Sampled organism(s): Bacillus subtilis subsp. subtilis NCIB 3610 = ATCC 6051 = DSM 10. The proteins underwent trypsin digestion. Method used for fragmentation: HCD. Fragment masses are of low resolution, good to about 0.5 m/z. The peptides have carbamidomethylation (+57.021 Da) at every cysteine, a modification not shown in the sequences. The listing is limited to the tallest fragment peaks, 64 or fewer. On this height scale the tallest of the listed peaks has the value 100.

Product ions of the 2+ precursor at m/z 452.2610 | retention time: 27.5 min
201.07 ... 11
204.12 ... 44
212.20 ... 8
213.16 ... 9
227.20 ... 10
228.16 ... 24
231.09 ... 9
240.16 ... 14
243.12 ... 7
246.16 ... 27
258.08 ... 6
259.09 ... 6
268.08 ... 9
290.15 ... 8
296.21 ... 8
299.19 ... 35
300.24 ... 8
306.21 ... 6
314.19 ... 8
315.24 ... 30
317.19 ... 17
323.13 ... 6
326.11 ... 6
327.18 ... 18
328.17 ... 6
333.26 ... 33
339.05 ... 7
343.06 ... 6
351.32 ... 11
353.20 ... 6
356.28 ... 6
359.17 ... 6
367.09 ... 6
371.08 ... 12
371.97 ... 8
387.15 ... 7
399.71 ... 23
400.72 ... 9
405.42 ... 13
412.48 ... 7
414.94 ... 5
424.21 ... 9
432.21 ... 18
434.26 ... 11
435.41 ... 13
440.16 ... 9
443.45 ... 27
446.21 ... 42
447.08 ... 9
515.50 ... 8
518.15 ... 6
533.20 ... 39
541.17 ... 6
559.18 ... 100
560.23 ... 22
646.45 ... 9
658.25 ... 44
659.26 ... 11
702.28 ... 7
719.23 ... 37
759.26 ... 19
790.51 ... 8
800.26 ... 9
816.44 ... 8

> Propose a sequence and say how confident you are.
#1 SGTVLLEGK | 99%

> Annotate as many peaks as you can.
204.12 y2, 228.16 b3-H2O, 246.16 b3, 327.18 b4-H2O, 333.26 y3, 440.16 b5-H2O, 443.45 precursor-H2O 2+, 446.21 y4, 447.08 y4 M+1, 541.17 y5-H2O, 559.18 y5, 560.23 y5 M+1, 658.25 y6, 659.26 y6 M+1, 759.26 y7, 816.44 y8